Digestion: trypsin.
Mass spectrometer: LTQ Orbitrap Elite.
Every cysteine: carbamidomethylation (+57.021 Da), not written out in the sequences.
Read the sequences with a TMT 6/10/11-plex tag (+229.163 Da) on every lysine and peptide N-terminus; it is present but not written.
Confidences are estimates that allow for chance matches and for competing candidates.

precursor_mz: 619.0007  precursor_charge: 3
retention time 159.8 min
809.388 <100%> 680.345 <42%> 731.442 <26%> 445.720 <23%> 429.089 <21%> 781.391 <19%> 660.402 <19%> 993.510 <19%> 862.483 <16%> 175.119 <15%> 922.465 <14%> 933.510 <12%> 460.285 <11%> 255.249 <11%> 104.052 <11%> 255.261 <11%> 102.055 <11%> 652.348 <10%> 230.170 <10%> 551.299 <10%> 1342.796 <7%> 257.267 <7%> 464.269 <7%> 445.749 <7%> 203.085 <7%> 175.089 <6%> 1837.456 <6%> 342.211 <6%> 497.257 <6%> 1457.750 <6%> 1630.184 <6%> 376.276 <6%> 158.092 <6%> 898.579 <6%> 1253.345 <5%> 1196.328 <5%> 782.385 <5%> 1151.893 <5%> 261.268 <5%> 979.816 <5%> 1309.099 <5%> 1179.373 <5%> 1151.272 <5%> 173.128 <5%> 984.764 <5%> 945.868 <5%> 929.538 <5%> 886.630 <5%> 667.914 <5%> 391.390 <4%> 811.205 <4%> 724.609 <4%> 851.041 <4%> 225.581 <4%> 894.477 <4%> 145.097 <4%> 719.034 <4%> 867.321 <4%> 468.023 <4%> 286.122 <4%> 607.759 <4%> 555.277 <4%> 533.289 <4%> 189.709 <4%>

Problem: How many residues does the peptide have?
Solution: Residues: 15.

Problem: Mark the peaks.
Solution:
y1 +R	175.12
y4 +TAL	460.29
y6 +TV	660.40
y7 +A	731.44
y8 +M	862.48
y9 +A	933.51
b2 +FS	464.27
b3 +S	551.30
b4 +E	680.35
b5 +E	809.39
b6 +I	922.47
b7 +A	993.51
y1-NH3	158.09
y3-NH3	342.21
b3-H2O	533.29
a4	652.35
a5	781.39
a6	894.48
AM-CO internal	175.09
AM internal	203.09
E immonium	102.06
M immonium	104.05
cleaved tag	230.17

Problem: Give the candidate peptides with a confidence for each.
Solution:
- FSSEEIAMATVTALR 99%